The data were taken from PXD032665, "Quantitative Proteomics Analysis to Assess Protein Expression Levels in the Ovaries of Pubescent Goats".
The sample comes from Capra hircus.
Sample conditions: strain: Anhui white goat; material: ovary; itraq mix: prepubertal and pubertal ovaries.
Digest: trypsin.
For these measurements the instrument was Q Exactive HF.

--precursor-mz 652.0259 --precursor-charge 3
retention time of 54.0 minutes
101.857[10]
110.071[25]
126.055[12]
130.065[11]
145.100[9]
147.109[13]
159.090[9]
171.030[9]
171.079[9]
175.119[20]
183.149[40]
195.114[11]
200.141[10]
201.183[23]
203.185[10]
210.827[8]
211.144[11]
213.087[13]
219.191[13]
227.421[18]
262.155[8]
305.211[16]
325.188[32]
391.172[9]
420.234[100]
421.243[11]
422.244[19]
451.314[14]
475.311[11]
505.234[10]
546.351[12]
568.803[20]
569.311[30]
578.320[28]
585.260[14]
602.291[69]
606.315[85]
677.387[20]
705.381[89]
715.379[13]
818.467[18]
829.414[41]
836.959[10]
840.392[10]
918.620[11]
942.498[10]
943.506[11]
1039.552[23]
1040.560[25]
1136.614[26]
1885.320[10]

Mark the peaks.
175.119,y1 +R
262.155,y2 +S
505.234,y4 +EN
602.291,y5 +P
715.379,y6 +L
829.414,y7 +N
942.498,y8 +I
1039.552,y9 +P
1136.614,y10 +P
568.803,y10^2+
420.234,b1 +[iTRAQ8plex]-D
606.315,b2 +W
705.381,b3 +V
818.467,b4 +I
585.260,y5-NH3
578.320,a2
677.387,a3
183.149,internal IP-CO
195.114,internal PP
211.144,internal IP
325.188,internal PIN
159.090,immonium W
305.211,cleaved tag
943.506,y8 13C
1040.560,y9 13C

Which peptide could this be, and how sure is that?
[iTRAQ8plex]-DWVIPPINLPENSR (prob. 99%)

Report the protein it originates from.
Cadherin-2 (CDH2, A0A452F6C4), residues 160 to 173; it is shared, with other genes numbering 4.

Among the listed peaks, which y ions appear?
y1, y2, y4, y5, y6, y7, y8, y9 and y10.

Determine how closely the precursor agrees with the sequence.
The computed m/z is 652.0282; the error is therefore -3.5 ppm.

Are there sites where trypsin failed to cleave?
It has none.